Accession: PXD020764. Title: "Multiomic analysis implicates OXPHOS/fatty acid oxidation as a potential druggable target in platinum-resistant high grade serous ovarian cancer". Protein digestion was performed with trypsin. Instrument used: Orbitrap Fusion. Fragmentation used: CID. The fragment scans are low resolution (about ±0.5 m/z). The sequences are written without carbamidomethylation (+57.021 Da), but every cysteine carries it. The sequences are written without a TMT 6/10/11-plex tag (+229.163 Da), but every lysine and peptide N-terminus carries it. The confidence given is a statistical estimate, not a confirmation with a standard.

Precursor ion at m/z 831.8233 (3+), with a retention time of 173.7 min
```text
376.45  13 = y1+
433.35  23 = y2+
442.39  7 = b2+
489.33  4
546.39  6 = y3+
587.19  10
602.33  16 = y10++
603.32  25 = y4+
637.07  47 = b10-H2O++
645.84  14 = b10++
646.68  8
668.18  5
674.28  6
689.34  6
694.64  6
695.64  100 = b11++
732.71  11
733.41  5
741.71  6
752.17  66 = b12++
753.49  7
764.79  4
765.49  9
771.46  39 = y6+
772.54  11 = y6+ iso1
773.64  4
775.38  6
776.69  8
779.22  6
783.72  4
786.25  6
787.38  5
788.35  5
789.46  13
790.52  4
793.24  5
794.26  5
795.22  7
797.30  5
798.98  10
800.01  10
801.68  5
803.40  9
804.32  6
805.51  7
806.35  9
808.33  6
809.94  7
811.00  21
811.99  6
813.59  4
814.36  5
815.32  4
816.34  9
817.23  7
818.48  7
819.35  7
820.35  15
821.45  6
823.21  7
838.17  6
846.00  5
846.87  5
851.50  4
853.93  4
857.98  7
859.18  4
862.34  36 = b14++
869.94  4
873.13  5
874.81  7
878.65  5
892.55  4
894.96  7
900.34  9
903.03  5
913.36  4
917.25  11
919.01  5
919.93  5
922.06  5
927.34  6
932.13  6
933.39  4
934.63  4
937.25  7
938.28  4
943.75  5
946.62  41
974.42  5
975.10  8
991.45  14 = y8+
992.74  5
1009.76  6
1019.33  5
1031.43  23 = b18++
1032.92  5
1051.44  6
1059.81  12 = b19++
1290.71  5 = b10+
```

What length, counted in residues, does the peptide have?
Residues: 20.

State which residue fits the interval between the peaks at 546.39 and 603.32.
The step is 56.93; glycine (G) has residue mass 57.02 and matches it.

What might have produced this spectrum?
VLPGPFSYTVVLYGPAGLGK [0.99]

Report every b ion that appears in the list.
b2, b10, b11, b12, b14, b18 and b19.

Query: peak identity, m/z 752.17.
The ion at m/z 752.17 is b12++, corresponding to the first 12 residues (VLPGPFSYTVVL), charge 2+.

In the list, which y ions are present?
y1, y2, y3, y4, y6, y8 and y10.

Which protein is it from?
NACHT, LRR and PYD domains-containing protein 2 (NLRP2, Q9NX02), residues 200 to 219.